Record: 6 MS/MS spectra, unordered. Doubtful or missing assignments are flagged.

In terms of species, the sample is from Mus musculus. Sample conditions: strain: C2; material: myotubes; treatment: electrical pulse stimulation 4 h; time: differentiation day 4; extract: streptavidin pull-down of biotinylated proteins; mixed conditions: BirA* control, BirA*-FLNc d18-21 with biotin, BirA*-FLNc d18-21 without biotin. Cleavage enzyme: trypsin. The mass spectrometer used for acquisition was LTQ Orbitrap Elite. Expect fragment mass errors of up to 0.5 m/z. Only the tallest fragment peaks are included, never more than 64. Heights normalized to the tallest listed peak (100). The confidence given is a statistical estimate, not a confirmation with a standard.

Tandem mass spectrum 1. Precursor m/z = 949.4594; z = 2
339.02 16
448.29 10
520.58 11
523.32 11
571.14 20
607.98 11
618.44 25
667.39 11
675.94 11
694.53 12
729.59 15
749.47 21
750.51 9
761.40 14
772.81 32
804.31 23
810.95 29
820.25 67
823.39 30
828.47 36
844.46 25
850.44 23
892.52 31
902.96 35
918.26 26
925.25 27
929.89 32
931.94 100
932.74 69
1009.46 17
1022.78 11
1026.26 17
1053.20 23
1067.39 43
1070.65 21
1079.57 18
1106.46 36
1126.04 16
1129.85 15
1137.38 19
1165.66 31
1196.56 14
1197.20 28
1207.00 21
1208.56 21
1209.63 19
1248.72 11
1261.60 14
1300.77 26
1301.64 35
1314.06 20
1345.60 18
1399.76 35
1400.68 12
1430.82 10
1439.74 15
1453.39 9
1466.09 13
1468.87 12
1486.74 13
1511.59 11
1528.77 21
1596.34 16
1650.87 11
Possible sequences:
- LEQQVDDLESSLEQEK[Label:13C(6)15N(2)] (50%)
Fragment ions:
339.02 16 unknown
448.29 10 unknown
520.58 11 unknown
523.32 11 y4-H2O
571.14 20 unknown
607.98 11 unknown
618.44 25 unknown
667.39 11 unknown
675.94 11 unknown
694.53 12 unknown
729.59 15 unknown
749.47 21 unknown
750.51 9 unknown
761.40 14 unknown
772.81 32 unknown
804.31 23 unknown
810.95 29 unknown
820.25 67 unknown
823.39 30 unknown
828.47 36 y7 or b7
844.46 25 unknown
850.44 23 unknown
892.52 31 unknown
902.96 35 unknown
918.26 26 unknown
925.25 27 unknown
929.89 32 unknown
931.94 100 unknown
932.74 69 unknown
1009.46 17 unknown
1022.78 11 unknown
1026.26 17 unknown
1053.20 23 unknown
1067.39 43 unknown
1070.65 21 y9
1079.57 18 unknown
1106.46 36 unknown
1126.04 16 unknown
1129.85 15 unknown
1137.38 19 unknown
1165.66 31 unknown
1196.56 14 unknown
1197.20 28 unknown
1207.00 21 unknown
1208.56 21 unknown
1209.63 19 unknown
1248.72 11 unknown
1261.60 14 unknown
1300.77 26 y11
1301.64 35 unknown
1314.06 20 unknown
1345.60 18 unknown
1399.76 35 y12
1400.68 12 y12 13C
1430.82 10 unknown
1439.74 15 unknown
1453.39 9 unknown
1466.09 13 unknown
1468.87 12 b13-H2O
1486.74 13 b13
1511.59 11 unknown
1528.77 21 unknown
1596.34 16 unknown
1650.87 11 unknown

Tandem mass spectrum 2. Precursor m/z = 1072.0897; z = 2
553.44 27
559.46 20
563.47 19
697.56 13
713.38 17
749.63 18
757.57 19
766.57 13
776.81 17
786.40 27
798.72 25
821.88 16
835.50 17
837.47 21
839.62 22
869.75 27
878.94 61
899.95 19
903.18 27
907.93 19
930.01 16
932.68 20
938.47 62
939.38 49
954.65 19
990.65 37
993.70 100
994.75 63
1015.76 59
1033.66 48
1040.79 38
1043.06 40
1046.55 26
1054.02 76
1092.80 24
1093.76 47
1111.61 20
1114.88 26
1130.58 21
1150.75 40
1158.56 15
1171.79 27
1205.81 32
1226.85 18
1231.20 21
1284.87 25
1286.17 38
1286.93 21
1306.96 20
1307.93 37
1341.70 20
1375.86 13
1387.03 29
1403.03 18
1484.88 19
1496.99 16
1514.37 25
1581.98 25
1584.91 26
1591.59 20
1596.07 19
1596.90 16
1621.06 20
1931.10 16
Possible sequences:
- APVAPSNEATIVPTEIPTSLK[Label:13C(6)15N(2)] (90%)
Modified residues: a heavy SILAC label on K21
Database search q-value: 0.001
Protein's organism: Mus musculus
Fragment ions:
553.44 27 y5
559.46 20 unknown
563.47 19 unknown
697.56 13 unknown
713.38 17 unknown
749.63 18 unknown
757.57 19 unknown
766.57 13 b8
776.81 17 unknown
786.40 27 unknown
798.72 25 unknown
821.88 16 unknown
835.50 17 unknown
837.47 21 b9
839.62 22 unknown
869.75 27 unknown
878.94 61 unknown
899.95 19 unknown
903.18 27 y17(2+)
907.93 19 unknown
930.01 16 unknown
932.68 20 unknown
938.47 62 b10
939.38 49 unknown
954.65 19 unknown
990.65 37 unknown
993.70 100 y9
994.75 63 y9 13C
1015.76 59 unknown
1033.66 48 b11-H2O
1040.79 38 unknown
1043.06 40 unknown
1046.55 26 unknown
1054.02 76 unknown
1092.80 24 y10
1093.76 47 unknown
1111.61 20 unknown
1114.88 26 unknown
1130.58 21 unknown
1150.75 40 b12
1158.56 15 unknown
1171.79 27 unknown
1205.81 32 y11
1226.85 18 unknown
1231.20 21 unknown
1284.87 25 unknown
1286.17 38 unknown
1286.93 21 unknown
1306.96 20 y12
1307.93 37 unknown
1341.70 20 unknown
1375.86 13 unknown
1387.03 29 unknown
1403.03 18 unknown
1484.88 19 unknown
1496.99 16 unknown
1514.37 25 unknown
1581.98 25 unknown
1584.91 26 unknown
1591.59 20 unknown
1596.07 19 unknown
1596.90 16 unknown
1621.06 20 y15
1931.10 16 unknown

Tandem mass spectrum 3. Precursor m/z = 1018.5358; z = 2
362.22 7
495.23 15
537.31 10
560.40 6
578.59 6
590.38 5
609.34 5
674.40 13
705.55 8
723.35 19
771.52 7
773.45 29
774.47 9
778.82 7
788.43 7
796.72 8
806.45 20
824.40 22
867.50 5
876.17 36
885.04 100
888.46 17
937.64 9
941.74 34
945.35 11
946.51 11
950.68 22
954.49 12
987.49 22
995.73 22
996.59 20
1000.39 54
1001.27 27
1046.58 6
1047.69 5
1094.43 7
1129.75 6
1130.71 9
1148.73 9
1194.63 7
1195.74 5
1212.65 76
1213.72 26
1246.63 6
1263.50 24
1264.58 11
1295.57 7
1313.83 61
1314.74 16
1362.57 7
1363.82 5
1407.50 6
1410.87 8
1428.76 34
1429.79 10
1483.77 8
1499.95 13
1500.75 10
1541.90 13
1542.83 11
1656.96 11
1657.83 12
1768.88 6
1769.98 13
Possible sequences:
- GSK[Label:13C(6)15N(2)]VDIDTPQVDVHGPDLK[Label:13C(6)15N(2)] (99%)
Modified residues: a heavy SILAC label on K3 and a heavy SILAC label on K19
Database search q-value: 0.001
Protein's organism: Mus musculus
Fragment ions:
362.22 7 b4-H2O
495.23 15 b5
537.31 10 y5
560.40 6 unknown
578.59 6 unknown
590.38 5 b6-H2O
609.34 5 unknown
674.40 13 y6
705.55 8 unknown
723.35 19 b7
771.52 7 y14(2+)
773.45 29 y7
774.47 9 y7 13C
778.82 7 unknown
788.43 7 unknown
796.72 8 unknown
806.45 20 b8-H2O
824.40 22 b8
867.50 5 unknown
876.17 36 b17-H2O(2+)
885.04 100 b17(2+)
888.46 17 y8
937.64 9 y17-H2O(2+)
941.74 34 b18(2+)
945.35 11 unknown
946.51 11 y17(2+)
950.68 22 unknown
954.49 12 unknown
987.49 22 y9
995.73 22 unknown
996.59 20 unknown
1000.39 54 unknown
1001.27 27 unknown
1046.58 6 unknown
1047.69 5 unknown
1094.43 7 unknown
1129.75 6 unknown
1130.71 9 b11-H2O
1148.73 9 b11
1194.63 7 y11-H2O
1195.74 5 y11-H2O 13C
1212.65 76 y11
1213.72 26 y11 13C
1246.63 6 b12-NH3
1263.50 24 b12
1264.58 11 b12 13C
1295.57 7 y12-H2O
1313.83 61 y12
1314.74 16 y12 13C
1362.57 7 b13
1363.82 5 unknown
1407.50 6 unknown
1410.87 8 unknown
1428.76 34 y13
1429.79 10 y13 13C
1483.77 8 unknown
1499.95 13 unknown
1500.75 10 unknown
1541.90 13 y14
1542.83 11 y14 13C
1656.96 11 y15
1657.83 12 y15 13C
1768.88 6 b17
1769.98 13 unknown

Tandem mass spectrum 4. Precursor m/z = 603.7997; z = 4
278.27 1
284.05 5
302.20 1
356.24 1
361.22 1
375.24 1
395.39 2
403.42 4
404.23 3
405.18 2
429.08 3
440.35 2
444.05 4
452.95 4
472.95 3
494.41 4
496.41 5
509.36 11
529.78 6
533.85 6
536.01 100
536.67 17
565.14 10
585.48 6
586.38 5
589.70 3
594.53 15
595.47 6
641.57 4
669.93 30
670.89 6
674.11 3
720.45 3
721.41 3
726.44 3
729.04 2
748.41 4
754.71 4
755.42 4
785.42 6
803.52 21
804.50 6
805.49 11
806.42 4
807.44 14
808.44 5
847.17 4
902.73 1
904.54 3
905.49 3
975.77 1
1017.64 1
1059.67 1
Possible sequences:
- LHAALDVSPGLGSQPDTSESHQR[Label:13C(6)15N(4)] (90%)
Modified residues: a heavy SILAC label on R23
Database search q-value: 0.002
Protein's organism: Mus musculus
Fragment ions:
278.27 1 unknown
284.05 5 unknown
302.20 1 unknown
356.24 1 unknown
361.22 1 unknown
375.24 1 unknown
395.39 2 unknown
403.42 4 unknown
404.23 3 unknown
405.18 2 unknown
429.08 3 unknown
440.35 2 unknown
444.05 4 unknown
452.95 4 b9(2+)
472.95 3 unknown
494.41 4 unknown
496.41 5 unknown
509.36 11 unknown
529.78 6 unknown
533.85 6 y9(2+)
536.01 100 y15(3+)
536.67 17 unknown
565.14 10 y16(3+)
585.48 6 unknown
586.38 5 unknown
589.70 3 unknown
594.53 15 unknown
595.47 6 unknown
641.57 4 y11(2+)
669.93 30 y12(2+)
670.89 6 unknown
674.11 3 unknown
720.45 3 b7
721.41 3 unknown
726.44 3 y13(2+)
729.04 2 unknown
748.41 4 unknown
754.71 4 unknown
755.42 4 unknown
785.42 6 unknown
803.52 21 y15(2+)
804.50 6 unknown
805.49 11 unknown
806.42 4 unknown
807.44 14 b8
808.44 5 b8 13C
847.17 4 y16(2+)
902.73 1 unknown
904.54 3 b9
905.49 3 unknown
975.77 1 unknown
1017.64 1 unknown
1059.67 1 unknown

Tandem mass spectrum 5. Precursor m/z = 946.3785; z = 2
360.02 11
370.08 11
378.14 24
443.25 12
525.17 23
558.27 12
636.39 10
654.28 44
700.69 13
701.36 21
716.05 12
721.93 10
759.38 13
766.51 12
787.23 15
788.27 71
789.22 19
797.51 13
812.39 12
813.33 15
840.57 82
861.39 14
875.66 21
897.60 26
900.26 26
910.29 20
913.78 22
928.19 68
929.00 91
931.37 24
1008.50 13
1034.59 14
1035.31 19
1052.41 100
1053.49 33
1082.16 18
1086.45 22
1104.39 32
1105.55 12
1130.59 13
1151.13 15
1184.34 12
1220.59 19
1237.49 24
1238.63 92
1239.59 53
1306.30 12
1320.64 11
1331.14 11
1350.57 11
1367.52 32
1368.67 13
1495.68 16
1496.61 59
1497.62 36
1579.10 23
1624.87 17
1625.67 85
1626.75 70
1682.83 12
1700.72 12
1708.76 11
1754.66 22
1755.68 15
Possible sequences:
- HEEEEWTYSEEEER[Label:13C(6)15N(4)] (99%)
Modified residues: a heavy SILAC label on R14
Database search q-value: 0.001
Protein's organism: Mus musculus
Fragment ions:
360.02 11 unknown
370.08 11 unknown
378.14 24 b3-H2O
443.25 12 y3
525.17 23 b4
558.27 12 unknown
636.39 10 unknown
654.28 44 b5
700.69 13 unknown
701.36 21 y5
716.05 12 unknown
721.93 10 unknown
759.38 13 unknown
766.51 12 unknown
787.23 15 unknown
788.27 71 y6
789.22 19 y6 13C
797.51 13 unknown
812.39 12 a6
813.33 15 y12(2+)
840.57 82 unknown
861.39 14 unknown
875.66 21 unknown
897.60 26 unknown
900.26 26 unknown
910.29 20 unknown
913.78 22 unknown
928.19 68 unknown
929.00 91 unknown
931.37 24 unknown
1008.50 13 unknown
1034.59 14 unknown
1035.31 19 unknown
1052.41 100 y8
1053.49 33 y8 13C
1082.16 18 unknown
1086.45 22 b8-H2O
1104.39 32 b8
1105.55 12 b8 13C
1130.59 13 unknown
1151.13 15 unknown
1184.34 12 unknown
1220.59 19 unknown
1237.49 24 unknown
1238.63 92 y9
1239.59 53 y9 13C
1306.30 12 unknown
1320.64 11 unknown
1331.14 11 unknown
1350.57 11 unknown
1367.52 32 y10
1368.67 13 y10 13C
1495.68 16 unknown
1496.61 59 y11
1497.62 36 y11 13C
1579.10 23 unknown
1624.87 17 unknown
1625.67 85 y12
1626.75 70 y12 13C
1682.83 12 unknown
1700.72 12 unknown
1708.76 11 unknown
1754.66 22 y13
1755.68 15 y13 13C

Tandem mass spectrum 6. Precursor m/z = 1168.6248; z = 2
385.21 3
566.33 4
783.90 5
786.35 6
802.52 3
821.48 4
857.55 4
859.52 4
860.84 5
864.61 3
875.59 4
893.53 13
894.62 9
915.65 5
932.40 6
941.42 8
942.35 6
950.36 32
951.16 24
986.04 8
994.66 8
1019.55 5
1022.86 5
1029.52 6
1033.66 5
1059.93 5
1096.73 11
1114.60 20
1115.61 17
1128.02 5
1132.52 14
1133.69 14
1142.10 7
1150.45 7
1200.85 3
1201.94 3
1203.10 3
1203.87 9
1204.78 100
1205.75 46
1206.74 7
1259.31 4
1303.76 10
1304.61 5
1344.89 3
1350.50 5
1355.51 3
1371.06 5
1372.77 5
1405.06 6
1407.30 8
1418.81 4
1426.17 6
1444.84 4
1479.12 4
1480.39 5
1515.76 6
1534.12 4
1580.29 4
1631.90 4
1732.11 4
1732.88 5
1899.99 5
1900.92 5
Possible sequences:
- MAEILSGTETVPLTPVAQEALR[Label:13C(6)15N(4)] (90%)
Modified residues: a heavy SILAC label on R22
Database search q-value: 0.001
Protein's organism: Mus musculus
Fragment ions:
385.21 3 unknown
566.33 4 unknown
783.90 5 unknown
786.35 6 unknown
802.52 3 unknown
821.48 4 unknown
857.55 4 unknown
859.52 4 unknown
860.84 5 unknown
864.61 3 unknown
875.59 4 y8-H2O
893.53 13 y8
894.62 9 y8 13C
915.65 5 unknown
932.40 6 b9
941.42 8 unknown
942.35 6 unknown
950.36 32 unknown
951.16 24 unknown
986.04 8 unknown
994.66 8 y9
1019.55 5 unknown
1022.86 5 unknown
1029.52 6 unknown
1033.66 5 b10
1059.93 5 unknown
1096.73 11 unknown
1114.60 20 b11-H2O
1115.61 17 b11-H2O 13C
1128.02 5 unknown
1132.52 14 b11
1133.69 14 unknown
1142.10 7 unknown
1150.45 7 unknown
1200.85 3 unknown
1201.94 3 unknown
1203.10 3 unknown
1203.87 9 unknown
1204.78 100 y11
1205.75 46 y11 13C
1206.74 7 unknown
1259.31 4 unknown
1303.76 10 y12
1304.61 5 y12 13C
1344.89 3 unknown
1350.50 5 unknown
1355.51 3 unknown
1371.06 5 unknown
1372.77 5 unknown
1405.06 6 unknown
1407.30 8 unknown
1418.81 4 unknown
1426.17 6 unknown
1444.84 4 unknown
1479.12 4 unknown
1480.39 5 unknown
1515.76 6 y14-H2O
1534.12 4 unknown
1580.29 4 unknown
1631.90 4 unknown
1732.11 4 unknown
1732.88 5 unknown
1899.99 5 unknown
1900.92 5 unknown